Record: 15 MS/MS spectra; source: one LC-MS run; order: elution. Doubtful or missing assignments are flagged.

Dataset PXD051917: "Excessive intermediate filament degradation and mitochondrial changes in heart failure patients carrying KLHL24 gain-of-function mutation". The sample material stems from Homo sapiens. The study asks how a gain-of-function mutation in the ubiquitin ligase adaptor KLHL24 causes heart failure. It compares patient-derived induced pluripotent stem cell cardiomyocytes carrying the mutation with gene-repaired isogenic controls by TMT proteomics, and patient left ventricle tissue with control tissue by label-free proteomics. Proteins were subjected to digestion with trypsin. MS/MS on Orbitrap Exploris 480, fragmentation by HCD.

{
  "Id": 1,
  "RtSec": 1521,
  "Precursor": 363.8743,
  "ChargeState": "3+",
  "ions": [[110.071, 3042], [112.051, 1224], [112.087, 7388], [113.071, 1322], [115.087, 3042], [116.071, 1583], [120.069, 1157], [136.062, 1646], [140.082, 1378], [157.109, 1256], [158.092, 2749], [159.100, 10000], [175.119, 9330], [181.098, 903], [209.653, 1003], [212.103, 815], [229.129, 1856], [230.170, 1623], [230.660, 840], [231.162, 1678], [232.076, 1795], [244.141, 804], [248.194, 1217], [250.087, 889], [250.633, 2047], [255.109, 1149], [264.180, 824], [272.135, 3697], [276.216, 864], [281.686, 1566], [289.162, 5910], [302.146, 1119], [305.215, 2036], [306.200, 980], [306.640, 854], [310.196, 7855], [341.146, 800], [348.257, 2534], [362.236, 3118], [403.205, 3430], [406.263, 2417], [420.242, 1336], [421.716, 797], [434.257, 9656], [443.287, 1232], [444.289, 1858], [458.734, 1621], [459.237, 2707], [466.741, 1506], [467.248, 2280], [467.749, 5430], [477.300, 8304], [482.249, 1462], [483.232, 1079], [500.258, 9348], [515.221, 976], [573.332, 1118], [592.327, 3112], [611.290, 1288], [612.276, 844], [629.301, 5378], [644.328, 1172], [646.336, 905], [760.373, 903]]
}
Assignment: (+304.21)-REPGGNR
Est. probability: 0.99
Alternative assignments: none found
Peaks accounted for:
y(1): 175.119
y(2): 289.162
y(4): 403.205
y(5): 500.258
y(5) 2+: 250.633
y(6): 629.301
b(1) 2+: 231.162
y(1)-H2O: 157.109
y(1)-NH3: 158.092
y(2)-NH3: 272.135
y(5)-NH3: 483.232
y(6)-H2O: 611.290
y(6)-NH3: 612.276
y(6)-NH3 2+: 306.640
b(2)-NH3: 573.332
internal PGG: 212.103
internal EPGG: 341.146
imm(R-NH3): 112.087
cleaved tag: 305.215

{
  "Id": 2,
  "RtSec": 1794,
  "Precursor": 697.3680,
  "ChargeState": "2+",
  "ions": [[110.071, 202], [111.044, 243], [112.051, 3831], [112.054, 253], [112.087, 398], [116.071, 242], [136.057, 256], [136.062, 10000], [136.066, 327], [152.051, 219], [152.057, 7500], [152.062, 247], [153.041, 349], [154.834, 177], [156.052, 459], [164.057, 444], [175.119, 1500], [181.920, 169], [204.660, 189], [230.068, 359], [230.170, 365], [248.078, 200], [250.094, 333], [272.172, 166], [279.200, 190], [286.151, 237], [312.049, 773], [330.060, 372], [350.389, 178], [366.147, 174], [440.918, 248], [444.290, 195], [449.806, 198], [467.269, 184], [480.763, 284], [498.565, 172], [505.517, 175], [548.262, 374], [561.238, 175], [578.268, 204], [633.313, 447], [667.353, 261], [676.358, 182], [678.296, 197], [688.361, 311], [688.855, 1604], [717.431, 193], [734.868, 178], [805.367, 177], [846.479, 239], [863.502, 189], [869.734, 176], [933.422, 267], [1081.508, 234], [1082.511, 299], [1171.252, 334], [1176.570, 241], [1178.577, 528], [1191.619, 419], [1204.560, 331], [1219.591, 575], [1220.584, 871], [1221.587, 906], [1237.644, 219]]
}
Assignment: (+304.21)-RQQENMQR
Est. probability: 0.90
Alternative assignments: none found
Peaks accounted for:
y(1): 175.119
y(4): 548.262
y(6): 805.367
y(7): 933.422
b(3): 717.431
b(4): 846.479
b(5) 2+: 480.763
y(2)-NH3: 286.151
prec-H2O 2+: 688.361
prec-NH3 2+: 688.855
imm(R-NH3): 112.087

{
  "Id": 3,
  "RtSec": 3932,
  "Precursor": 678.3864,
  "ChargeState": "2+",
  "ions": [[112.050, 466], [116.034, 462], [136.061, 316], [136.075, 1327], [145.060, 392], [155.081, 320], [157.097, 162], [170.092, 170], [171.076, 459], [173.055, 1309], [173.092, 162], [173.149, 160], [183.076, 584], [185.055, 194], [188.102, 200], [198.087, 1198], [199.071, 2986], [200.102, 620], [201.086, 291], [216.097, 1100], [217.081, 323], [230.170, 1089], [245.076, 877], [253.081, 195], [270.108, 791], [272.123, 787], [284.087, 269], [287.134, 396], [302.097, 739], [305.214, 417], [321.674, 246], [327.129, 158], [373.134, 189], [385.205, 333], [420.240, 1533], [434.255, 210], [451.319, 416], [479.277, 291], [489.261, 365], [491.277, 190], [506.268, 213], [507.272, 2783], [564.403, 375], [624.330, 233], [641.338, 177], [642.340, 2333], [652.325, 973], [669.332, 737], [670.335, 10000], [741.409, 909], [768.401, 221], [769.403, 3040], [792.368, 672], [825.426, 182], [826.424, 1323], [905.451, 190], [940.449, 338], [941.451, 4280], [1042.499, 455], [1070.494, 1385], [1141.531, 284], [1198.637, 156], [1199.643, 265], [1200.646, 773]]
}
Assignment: (+304.21)-GEADDLK(+304.21)
Est. probability: 0.50
Alternative assignments: none found
Peaks accounted for:
y(1): 451.319
y(2): 564.403
b(2): 491.277
b(5): 792.368
b(6): 905.451
y(6)-NH3 2+: 489.261
cleaved tag: 305.214

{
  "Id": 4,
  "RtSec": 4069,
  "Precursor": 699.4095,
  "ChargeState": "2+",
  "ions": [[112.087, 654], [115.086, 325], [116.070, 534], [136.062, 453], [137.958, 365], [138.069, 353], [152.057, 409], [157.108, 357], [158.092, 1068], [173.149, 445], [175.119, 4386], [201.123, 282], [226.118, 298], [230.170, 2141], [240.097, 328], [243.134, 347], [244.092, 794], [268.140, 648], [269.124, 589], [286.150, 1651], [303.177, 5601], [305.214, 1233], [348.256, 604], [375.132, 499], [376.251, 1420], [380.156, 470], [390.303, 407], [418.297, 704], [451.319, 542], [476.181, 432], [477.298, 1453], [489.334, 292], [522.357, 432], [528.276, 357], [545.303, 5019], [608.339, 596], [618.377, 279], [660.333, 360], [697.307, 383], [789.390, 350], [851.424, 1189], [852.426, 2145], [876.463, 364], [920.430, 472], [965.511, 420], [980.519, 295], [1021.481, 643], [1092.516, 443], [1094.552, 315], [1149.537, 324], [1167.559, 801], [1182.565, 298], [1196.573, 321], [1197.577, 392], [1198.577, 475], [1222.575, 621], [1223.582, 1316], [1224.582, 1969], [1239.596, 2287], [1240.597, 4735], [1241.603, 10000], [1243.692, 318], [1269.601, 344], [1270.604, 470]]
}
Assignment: (+304.21)-IAEEEAK(+304.21)
Est. probability: 0.90
Alternative assignments: none found
Peaks accounted for:
y(1): 451.319
y(2): 522.357
y(6): 980.519
b(1): 418.297
b(2): 489.334
b(3): 618.377
b(5): 876.463
a(1): 390.303
cleaved tag: 305.214
Another precursor seems to contribute: (+304.21)-ATMQDLEQR, 2+, precursor 698.36. Ions: y(1) 175.119, y(2) 303.177, b(2) 477.298, y(4) 545.303, b(3) 608.339, y(5) 660.333, b(5) 851.424

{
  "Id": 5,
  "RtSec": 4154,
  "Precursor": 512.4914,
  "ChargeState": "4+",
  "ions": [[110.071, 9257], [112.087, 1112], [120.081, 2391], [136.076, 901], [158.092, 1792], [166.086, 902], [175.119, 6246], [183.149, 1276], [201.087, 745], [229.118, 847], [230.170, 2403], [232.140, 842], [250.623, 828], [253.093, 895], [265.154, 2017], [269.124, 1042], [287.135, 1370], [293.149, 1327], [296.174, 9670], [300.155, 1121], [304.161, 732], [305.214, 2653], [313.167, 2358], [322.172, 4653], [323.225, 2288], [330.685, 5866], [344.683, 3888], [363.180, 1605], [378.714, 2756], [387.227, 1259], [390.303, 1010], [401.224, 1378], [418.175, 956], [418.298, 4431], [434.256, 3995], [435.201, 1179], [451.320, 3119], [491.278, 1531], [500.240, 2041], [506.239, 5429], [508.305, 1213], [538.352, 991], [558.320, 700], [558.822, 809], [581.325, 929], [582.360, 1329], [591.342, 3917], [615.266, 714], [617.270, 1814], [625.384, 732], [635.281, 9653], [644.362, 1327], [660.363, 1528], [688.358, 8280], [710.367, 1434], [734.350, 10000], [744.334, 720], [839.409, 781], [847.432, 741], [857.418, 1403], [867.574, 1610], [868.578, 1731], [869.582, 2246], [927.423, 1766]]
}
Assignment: (+304.21)-LPEQHDC(+57.02)TFDHMGR
Est. probability: 0.90
Alternative assignments: none found
Peaks accounted for:
y(1): 175.119
y(2): 232.140
y(3): 363.180
y(4): 500.240
y(4) 2+: 250.623
y(5): 615.266
b(1): 418.298
y(1)-NH3: 158.092
a(1): 390.303
imm(H): 110.071
imm(R-NH3): 112.087
imm(F): 120.081
cleaved tag: 305.214

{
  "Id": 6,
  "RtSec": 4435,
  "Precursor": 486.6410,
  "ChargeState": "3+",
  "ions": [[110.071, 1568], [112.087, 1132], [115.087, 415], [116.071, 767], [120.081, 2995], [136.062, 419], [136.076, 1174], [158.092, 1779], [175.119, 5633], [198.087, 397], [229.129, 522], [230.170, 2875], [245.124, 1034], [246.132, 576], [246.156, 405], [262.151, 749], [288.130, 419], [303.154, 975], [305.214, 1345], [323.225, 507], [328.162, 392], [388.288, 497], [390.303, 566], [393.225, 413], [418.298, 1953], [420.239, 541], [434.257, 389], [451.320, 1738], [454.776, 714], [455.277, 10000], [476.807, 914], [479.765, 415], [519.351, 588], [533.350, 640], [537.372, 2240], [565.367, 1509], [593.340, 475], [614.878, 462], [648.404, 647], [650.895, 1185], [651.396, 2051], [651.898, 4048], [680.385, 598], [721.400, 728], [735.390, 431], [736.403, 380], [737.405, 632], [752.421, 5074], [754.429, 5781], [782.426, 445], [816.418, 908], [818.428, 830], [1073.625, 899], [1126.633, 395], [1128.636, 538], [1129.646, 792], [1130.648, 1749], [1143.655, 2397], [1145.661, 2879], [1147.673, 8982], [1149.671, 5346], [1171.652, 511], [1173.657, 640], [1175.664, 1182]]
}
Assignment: (+304.21)-K(+304.21)QSLFAR
Est. probability: 0.90
Alternative assignments: none found
Peaks accounted for:
y(1): 175.119
y(2): 246.156
y(3): 393.225
y(5): 593.340
y(6): 721.400
b(3) 2+: 476.807
b(4) 2+: 533.350
y(1)-NH3: 158.092
y(2)-NH3: 229.129
imm(R-NH3): 112.087
imm(F): 120.081
cleaved tag: 305.214

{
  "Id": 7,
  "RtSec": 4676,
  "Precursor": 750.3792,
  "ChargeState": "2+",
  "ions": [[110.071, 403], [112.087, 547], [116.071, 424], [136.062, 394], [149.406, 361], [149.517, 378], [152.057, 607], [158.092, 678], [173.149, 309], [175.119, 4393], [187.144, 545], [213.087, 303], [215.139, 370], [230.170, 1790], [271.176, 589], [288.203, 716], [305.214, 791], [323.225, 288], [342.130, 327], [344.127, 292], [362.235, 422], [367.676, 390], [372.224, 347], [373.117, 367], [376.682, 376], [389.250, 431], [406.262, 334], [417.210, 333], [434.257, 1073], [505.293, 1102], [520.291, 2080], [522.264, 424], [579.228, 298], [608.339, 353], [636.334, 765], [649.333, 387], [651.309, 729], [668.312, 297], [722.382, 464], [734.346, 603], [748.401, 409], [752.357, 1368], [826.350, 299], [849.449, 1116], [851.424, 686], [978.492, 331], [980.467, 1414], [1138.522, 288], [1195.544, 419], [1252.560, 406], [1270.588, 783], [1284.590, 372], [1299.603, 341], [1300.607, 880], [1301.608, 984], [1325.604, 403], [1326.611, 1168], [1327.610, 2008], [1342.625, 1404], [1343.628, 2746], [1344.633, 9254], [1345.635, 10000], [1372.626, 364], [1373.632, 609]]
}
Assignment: (+304.21)-GC(+57.02)ETVEMTLR
Est. probability: 0.99
Alternative assignments: none found
Peaks accounted for:
y(1): 175.119
y(2): 288.203
y(3): 389.250
y(4): 520.291
y(5): 649.333
y(6): 748.401
y(7): 849.449
y(8): 978.492
y(9): 1138.522
b(1): 362.235
b(2): 522.264
b(3): 651.309
b(4): 752.357
b(5): 851.424
b(6): 980.467
y(1)-NH3: 158.092
y(2)-NH3: 271.176
y(3)-NH3: 372.224
b(4)-H2O: 734.346
imm(R-NH3): 112.087
cleaved tag: 305.214

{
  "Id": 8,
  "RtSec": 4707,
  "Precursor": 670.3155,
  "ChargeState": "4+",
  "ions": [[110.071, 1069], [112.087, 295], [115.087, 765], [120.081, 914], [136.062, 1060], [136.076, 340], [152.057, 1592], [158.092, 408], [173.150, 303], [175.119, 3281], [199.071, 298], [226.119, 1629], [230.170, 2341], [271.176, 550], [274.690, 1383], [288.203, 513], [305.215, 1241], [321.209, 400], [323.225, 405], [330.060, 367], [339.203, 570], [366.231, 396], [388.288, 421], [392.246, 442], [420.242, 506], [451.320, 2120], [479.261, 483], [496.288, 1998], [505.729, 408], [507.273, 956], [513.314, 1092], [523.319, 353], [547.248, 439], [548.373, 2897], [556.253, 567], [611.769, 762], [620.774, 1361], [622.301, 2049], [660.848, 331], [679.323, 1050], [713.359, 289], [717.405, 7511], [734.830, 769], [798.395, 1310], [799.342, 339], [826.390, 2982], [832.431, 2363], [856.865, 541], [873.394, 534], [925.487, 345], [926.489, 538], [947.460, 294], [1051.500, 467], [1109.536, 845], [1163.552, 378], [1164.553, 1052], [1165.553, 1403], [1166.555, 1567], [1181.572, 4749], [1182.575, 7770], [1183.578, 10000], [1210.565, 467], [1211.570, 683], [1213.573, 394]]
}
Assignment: (+304.21)-C(+57.02)TFC(+57.02)HTEVEEDESAMPK(+304.21)
Est. probability: 0.99
Alternative assignments: none found
Peaks accounted for:
y(1): 451.320
y(2): 548.373
y(2) 2+: 274.690
b(3): 713.359
b(4): 873.394
b(5) 2+: 505.729
b(6) 2+: 556.253
b(7) 2+: 620.774
b(9) 2+: 734.830
b(11) 2+: 856.865
y(12)-NH3 2+: 826.390
b(6)-H2O 2+: 547.248
b(7)-H2O 2+: 611.769
imm(H): 110.071
imm(F): 120.081
cleaved tag: 305.215

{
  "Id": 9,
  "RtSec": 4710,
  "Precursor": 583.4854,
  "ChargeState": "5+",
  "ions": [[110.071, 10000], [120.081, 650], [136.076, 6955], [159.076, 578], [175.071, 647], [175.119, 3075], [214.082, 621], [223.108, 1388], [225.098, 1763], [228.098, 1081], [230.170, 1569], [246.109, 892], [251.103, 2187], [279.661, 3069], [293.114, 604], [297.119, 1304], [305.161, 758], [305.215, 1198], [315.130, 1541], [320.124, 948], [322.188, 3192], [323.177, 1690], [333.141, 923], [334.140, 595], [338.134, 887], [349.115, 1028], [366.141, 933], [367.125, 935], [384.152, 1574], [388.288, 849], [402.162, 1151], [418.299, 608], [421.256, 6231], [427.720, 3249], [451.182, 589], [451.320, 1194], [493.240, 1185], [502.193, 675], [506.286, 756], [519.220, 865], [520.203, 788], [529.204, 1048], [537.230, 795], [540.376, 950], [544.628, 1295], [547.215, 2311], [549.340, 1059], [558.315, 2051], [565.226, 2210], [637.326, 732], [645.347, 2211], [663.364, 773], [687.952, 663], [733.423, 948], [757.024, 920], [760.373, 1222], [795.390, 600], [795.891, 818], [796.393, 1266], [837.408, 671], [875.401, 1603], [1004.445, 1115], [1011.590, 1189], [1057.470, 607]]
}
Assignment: (+304.21)-YRDDMVK(+304.21)DDYEDDSHVFR
Est. probability: 0.99
Alternative assignments: none found
Peaks accounted for:
y(1): 175.119
y(2): 322.188
y(3): 421.256
y(4): 558.315
y(4) 2+: 279.661
y(5): 645.347
y(5) 2+: 323.177
y(6): 760.373
y(7): 875.401
y(8): 1004.445
b(4) 2+: 427.720
b(5) 2+: 493.240
b(7) 3+: 506.286
b(8) 3+: 544.628
b(10) 3+: 637.326
b(13) 3+: 757.024
y(2)-NH3: 305.161
b(4)-NH3: 837.408
internal SH: 225.098
internal YE: 293.114
internal K(+304.21)DD: 663.364
imm(H): 110.071
imm(F): 120.081
imm(Y): 136.076
cleaved tag: 305.215

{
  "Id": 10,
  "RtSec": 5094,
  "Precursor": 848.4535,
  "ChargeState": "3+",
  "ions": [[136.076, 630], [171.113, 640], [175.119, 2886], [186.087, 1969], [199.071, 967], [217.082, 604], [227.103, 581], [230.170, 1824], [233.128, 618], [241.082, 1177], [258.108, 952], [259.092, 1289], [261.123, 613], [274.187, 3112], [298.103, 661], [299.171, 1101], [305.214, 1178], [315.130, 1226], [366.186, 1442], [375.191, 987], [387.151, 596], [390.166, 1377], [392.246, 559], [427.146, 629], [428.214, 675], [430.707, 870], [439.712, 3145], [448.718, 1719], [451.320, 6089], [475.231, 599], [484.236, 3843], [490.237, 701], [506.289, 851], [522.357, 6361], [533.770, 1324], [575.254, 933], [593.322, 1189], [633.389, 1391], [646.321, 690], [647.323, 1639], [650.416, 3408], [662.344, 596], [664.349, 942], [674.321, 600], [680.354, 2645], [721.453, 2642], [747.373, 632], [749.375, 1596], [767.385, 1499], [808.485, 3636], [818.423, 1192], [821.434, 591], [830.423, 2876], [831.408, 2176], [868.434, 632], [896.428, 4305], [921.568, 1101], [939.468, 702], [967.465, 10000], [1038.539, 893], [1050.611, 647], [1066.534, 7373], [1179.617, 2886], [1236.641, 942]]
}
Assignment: (+304.21)-SNSSSEAVLGQEELSAQAK(+304.21)
Est. probability: 0.99
Alternative assignments: none found
Peaks accounted for:
y(1): 451.320
y(2): 522.357
y(3): 650.416
y(4): 721.453
y(5): 808.485
y(6): 921.568
y(7): 1050.611
b(1): 392.246
b(2): 506.289
b(3): 593.322
b(4): 680.354
b(5): 767.385
b(6): 896.428
b(7): 967.465
b(8): 1066.534
b(9): 1179.617
b(10): 1236.641
y(3)-NH3: 633.389
b(4)-H2O: 662.344
b(5)-H2O: 749.375
a(6): 868.434
a(7): 939.468
a(8): 1038.539
internal AV: 171.113
internal GQ: 186.087
internal SE-H2O: 199.071
internal SE: 217.082
internal EE-H2O: 241.082
internal QE: 258.108
internal EE: 259.092
internal LGQ: 299.171
internal GQE: 315.130
internal QEE: 387.151
internal LGQE: 428.214
cleaved tag: 305.214

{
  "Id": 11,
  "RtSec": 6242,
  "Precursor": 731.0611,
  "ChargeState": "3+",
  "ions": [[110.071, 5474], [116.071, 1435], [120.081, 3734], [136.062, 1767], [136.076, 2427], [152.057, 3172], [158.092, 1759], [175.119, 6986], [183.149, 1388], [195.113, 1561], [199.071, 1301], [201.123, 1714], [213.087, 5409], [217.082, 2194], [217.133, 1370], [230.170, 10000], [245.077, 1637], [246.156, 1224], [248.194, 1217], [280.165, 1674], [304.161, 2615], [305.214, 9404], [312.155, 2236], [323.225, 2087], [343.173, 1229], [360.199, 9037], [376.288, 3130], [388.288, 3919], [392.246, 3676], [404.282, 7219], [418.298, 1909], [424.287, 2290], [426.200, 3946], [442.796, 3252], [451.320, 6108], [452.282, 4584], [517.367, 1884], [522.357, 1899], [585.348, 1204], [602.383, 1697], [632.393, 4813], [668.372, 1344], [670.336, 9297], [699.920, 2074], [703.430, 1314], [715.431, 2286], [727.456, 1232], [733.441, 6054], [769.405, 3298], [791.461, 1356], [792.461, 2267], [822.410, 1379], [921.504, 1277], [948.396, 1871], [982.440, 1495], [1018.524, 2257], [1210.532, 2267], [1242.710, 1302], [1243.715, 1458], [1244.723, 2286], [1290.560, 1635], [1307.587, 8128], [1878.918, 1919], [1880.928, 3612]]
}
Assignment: (+304.21)-FK(+304.21)PPMC(+57.02)FSLDNAR
Est. probability: 0.99
Alternative assignments: none found
Peaks accounted for:
y(1): 175.119
y(2): 246.156
y(3): 360.199
y(7): 822.410
y(8): 982.440
y(10): 1210.532
y(11): 1307.587
b(1): 452.282
b(2) 2+: 442.796
y(1)-NH3: 158.092
y(3)-NH3: 343.173
y(11)-NH3: 1290.560
a(1): 424.287
imm(F): 120.081
cleaved tag: 305.214

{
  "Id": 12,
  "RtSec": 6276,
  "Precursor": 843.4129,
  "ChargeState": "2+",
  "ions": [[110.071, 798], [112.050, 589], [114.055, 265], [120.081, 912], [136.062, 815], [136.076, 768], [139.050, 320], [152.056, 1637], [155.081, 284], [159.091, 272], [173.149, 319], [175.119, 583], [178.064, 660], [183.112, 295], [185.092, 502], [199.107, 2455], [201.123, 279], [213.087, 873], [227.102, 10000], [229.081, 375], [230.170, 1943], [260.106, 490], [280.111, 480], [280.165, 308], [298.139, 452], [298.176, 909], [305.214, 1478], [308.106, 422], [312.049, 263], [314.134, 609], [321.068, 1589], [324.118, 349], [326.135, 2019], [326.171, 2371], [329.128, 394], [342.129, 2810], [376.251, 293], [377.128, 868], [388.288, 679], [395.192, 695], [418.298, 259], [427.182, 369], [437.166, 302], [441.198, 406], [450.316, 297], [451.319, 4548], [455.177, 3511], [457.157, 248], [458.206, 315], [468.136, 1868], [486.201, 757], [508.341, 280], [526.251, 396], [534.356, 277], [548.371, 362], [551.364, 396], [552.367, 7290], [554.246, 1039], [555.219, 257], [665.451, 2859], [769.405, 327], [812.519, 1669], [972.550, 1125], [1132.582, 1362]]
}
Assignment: (+42.01)-ADPEVC(+57.02)C(+57.02)FITK(+304.21)
Est. probability: 0.99
Alternative assignments: none found
Peaks accounted for:
y(1): 451.319
y(2): 552.367
y(3): 665.451
y(4): 812.519
y(5): 972.550
y(6): 1132.582
b(1): 114.055
b(2): 229.081
b(3): 326.135
b(4): 455.177
b(5): 554.246
y(2)-H2O: 534.356
b(4)-H2O: 437.166
a(3): 298.139
a(4): 427.182
a(5): 526.251
internal DPE-H2O: 324.118
internal PEV: 326.171
internal DPE: 342.129
internal DPEV: 441.198
internal C(+57.02)C(+57.02)F: 468.136
internal PEVC(+57.02): 486.201
imm(F): 120.081
cleaved tag: 305.214

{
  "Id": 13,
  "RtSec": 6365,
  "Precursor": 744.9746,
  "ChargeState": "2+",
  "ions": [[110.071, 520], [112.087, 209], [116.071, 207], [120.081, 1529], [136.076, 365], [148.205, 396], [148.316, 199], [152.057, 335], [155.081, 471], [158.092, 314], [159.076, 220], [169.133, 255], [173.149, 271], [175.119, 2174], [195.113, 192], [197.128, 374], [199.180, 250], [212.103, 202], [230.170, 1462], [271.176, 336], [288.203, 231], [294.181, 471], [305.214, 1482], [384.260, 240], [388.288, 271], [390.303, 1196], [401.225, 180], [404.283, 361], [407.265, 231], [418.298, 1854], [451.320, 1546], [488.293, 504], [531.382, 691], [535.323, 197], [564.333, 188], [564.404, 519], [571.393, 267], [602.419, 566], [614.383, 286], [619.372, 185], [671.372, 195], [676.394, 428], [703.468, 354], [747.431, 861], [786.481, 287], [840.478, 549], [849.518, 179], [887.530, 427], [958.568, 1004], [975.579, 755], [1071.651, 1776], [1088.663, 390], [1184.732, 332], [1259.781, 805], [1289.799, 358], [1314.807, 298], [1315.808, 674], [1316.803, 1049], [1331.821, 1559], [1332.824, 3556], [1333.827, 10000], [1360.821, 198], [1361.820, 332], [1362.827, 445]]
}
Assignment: (+304.21)-IIATSQGLLIR
Est. probability: 0.99
Alternative assignments: none found
Peaks accounted for:
y(1): 175.119
y(2): 288.203
y(5): 571.393
y(7): 786.481
y(8): 887.530
y(9): 958.568
y(10): 1071.651
b(1): 418.298
b(2): 531.382
b(3): 602.419
b(4): 703.468
b(7): 975.579
b(8): 1088.663
y(1)-NH3: 158.092
y(2)-NH3: 271.176
y(3)-NH3: 384.260
a(1): 390.303
imm(R-NH3): 112.087
cleaved tag: 305.214

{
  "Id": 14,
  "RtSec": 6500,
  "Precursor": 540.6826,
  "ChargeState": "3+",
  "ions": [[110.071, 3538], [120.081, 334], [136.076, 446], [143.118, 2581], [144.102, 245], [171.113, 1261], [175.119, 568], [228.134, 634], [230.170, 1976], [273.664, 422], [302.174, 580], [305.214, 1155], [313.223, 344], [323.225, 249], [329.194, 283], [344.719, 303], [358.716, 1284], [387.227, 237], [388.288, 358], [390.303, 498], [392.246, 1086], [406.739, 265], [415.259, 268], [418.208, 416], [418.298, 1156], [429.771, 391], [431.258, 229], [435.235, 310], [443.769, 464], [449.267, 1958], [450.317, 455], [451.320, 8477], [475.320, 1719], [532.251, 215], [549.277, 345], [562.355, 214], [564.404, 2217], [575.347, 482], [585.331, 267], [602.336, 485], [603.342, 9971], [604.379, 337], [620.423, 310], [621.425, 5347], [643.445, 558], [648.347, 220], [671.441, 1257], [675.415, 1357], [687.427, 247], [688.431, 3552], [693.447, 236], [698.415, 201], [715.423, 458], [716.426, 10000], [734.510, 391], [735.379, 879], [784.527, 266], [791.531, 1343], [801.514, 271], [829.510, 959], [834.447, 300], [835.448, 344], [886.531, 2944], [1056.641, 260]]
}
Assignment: (+304.21)-SGPGLIGLGIK(+304.21)
Est. probability: 0.99
Alternative assignments: none found
Peaks accounted for:
y(1): 451.320
y(2): 564.404
y(3): 621.425
y(4): 734.510
y(5): 791.531
b(1): 392.246
b(2): 449.267
b(4): 603.342
b(5): 716.426
b(6): 829.510
b(7): 886.531
b(9): 1056.641
b(2)-H2O: 431.258
b(4)-H2O: 585.331
b(5)-H2O: 698.415
a(4): 575.347
a(5): 688.431
a(6): 801.514
internal GL-CO: 143.118
internal GL: 171.113
internal GLG: 228.134
cleaved tag: 305.214

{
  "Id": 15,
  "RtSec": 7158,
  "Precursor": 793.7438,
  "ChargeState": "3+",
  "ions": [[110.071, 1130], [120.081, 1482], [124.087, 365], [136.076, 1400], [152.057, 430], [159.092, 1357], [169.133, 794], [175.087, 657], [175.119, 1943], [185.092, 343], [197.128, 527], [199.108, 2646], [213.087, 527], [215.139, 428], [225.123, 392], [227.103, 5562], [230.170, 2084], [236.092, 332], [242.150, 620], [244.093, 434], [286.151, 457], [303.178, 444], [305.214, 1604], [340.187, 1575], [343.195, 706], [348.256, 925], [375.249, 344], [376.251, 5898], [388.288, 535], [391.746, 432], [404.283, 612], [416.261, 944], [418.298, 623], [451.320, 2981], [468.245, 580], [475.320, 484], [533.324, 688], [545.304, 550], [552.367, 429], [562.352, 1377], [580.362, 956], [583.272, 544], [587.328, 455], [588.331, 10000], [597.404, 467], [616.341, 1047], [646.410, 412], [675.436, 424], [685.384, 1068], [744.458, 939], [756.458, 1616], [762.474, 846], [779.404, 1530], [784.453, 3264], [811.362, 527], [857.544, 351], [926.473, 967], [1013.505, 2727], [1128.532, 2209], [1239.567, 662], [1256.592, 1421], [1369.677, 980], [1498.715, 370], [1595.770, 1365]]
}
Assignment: (+304.21)-APDPVPELQDSFYAELQR
Est. probability: 0.99
Alternative assignments: none found
Peaks accounted for:
y(1): 175.119
y(2): 303.178
y(3): 416.261
y(4): 545.304
y(5): 616.341
y(6): 779.404
y(7): 926.473
y(8): 1013.505
y(9): 1128.532
y(10): 1256.592
y(11): 1369.677
y(12): 1498.715
y(13): 1595.770
b(1): 376.251
b(3): 588.331
b(4): 685.384
b(5): 784.453
y(2)-NH3: 286.151
y(10)-NH3: 1239.567
a(1): 348.256
a(5): 756.458
internal PV-CO: 169.133
internal PD-CO: 185.092
internal PV: 197.128
internal PE-CO: 199.108
internal PD: 213.087
internal PE: 227.103
internal LQ: 242.150
internal QD: 244.093
internal PEL: 340.187
internal PELQ: 468.245
internal PELQD: 583.272
imm(F): 120.081
imm(Y): 136.076
cleaved tag: 305.214